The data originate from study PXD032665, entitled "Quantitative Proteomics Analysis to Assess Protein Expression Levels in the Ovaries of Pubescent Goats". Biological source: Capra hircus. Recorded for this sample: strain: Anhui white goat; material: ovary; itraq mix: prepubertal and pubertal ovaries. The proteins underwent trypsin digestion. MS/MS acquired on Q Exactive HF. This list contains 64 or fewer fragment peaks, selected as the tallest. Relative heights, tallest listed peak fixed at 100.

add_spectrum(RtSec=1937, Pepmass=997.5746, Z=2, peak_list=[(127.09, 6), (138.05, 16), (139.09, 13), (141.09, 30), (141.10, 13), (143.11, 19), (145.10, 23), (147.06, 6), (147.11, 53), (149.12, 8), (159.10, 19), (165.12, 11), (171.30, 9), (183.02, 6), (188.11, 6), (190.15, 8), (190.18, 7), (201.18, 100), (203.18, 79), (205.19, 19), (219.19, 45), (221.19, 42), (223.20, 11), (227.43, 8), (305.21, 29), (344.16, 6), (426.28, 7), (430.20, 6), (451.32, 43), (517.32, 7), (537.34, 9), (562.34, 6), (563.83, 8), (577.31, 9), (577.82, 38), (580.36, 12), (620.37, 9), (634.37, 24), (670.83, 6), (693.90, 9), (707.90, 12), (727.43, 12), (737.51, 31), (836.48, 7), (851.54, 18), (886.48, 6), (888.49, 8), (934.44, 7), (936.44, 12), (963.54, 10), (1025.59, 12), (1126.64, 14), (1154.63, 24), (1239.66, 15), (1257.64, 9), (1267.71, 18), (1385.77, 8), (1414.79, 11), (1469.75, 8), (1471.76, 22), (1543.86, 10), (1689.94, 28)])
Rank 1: [+304.2054]-K[+304.2054]NC[+71.0371]ELFEK[+304.2054]
ID confidence: probable
Runners-up: nothing close
Modifications: an iTRAQ 8-plex tag on the N-terminus, an iTRAQ 8-plex tag on K1, propionamide on C3 and an iTRAQ 8-plex tag on K8
Formula: C68[13C]21H148N21[15N]3O24S
Error: -4.4 ppm
Matched intensity: 28%
Backbone bonds with an ion: 7 of 7
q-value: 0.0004
Observed mass: 1993.135 Da
Residues the ladder does not order: none
Assigned peaks: [(451.32, "y1"), (577.82, "b4++"), (737.51, "b1"), (305.21, "whole tag"), (634.37, "b5++"), (1154.63, "b4"), (851.54, "b2"), (1267.71, "b5"), (727.43, "y3"), (1025.59, "b3"), (707.90, "b6++"), (580.36, "y2"), (1414.79, "b6"), (1543.86, "b7"), (1257.64, "y7")]